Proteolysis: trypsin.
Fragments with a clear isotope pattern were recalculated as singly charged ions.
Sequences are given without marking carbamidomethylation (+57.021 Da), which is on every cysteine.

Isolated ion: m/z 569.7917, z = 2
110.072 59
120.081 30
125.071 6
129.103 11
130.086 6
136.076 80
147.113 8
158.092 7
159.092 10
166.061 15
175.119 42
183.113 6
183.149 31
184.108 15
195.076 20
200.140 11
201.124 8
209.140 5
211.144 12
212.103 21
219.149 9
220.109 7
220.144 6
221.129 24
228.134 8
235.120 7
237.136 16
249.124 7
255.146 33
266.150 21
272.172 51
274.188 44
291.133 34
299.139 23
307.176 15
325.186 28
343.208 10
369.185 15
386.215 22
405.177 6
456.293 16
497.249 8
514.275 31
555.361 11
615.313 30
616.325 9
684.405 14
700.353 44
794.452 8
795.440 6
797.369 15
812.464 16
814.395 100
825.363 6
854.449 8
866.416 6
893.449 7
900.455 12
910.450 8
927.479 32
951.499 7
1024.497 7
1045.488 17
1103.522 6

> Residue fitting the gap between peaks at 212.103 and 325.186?
Gap of 113.083 observed, consistent with residue mass 113.084 for leucine or isoleucine (L/I).

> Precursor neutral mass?
A neutral mass of 1137.569 Da follows from (m/z − 1.00728) × 2.

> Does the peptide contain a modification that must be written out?
No, nothing to report.

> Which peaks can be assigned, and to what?
814.40 is y6 | 272.17 is y2 | 700.35 is y5 | 175.12 is y1 | 255.15 is y2-NH3 | 927.48 is y7 | 183.15 is internal PL-CO | 514.28 is y4 | 325.19 is b3 | 386.22 is y3 | 212.10 is b2 | 195.08 is b2-NH3 | 797.37 is y6-NH3 | 369.19 is y3-NH3 | 307.18 is b3-H2O | 184.11 is a2 | 211.14 is internal PL | 200.14 is internal LN-CO | 159.09 is imm. W | 910.45 is y7-NH3 | 497.25 is y4-NH3 | 228.13 is internal LN | 158.09 is y1-NH3

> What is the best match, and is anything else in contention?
{"NPLNWQNPR": "99%"}

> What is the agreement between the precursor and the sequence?
Compared with the calculated m/z (569.7912), the error amounts to +0.8 ppm.